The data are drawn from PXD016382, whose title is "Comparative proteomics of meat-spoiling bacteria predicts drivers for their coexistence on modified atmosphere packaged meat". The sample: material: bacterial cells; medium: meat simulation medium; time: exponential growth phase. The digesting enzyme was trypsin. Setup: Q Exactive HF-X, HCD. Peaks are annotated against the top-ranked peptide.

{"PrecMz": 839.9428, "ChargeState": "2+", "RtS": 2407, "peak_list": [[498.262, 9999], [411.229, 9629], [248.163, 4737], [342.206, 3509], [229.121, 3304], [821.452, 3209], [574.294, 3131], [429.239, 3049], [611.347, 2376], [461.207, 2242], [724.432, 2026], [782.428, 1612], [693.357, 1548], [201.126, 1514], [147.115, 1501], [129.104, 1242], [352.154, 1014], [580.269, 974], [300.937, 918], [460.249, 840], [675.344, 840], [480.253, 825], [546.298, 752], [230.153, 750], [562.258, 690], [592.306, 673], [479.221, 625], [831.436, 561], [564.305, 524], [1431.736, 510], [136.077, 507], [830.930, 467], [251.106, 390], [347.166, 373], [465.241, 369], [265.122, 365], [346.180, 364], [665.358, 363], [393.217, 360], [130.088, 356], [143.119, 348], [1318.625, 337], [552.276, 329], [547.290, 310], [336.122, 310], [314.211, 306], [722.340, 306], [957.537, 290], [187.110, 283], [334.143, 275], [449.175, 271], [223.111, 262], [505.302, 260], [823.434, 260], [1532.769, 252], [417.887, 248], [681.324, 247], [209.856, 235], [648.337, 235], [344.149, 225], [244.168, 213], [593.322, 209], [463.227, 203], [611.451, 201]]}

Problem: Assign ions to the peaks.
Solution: 147.115 [y1] | 248.163 [y2] | 505.302 [y5] | 957.537 [y10] | 782.428 [y15++] | 336.122 [b3] | 722.340 [b6] | 552.276 [b10++] | 1318.625 [b13] | 1431.736 [b14] | 1532.769 [b15] | 129.104 [y1-H2O] | 130.088 [y1-NH3] | 230.153 [y2-H2O] | 830.930 [parent-H2O++] | 831.436 [parent-NH3++] | 136.077 [imm. Y]

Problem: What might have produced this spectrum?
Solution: DGYMVRPVQGASGLTK (confidence 99%)

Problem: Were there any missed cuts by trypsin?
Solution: There are none.

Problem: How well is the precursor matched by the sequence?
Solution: By calculation the m/z is 839.9327, which means an error of +12.0 ppm.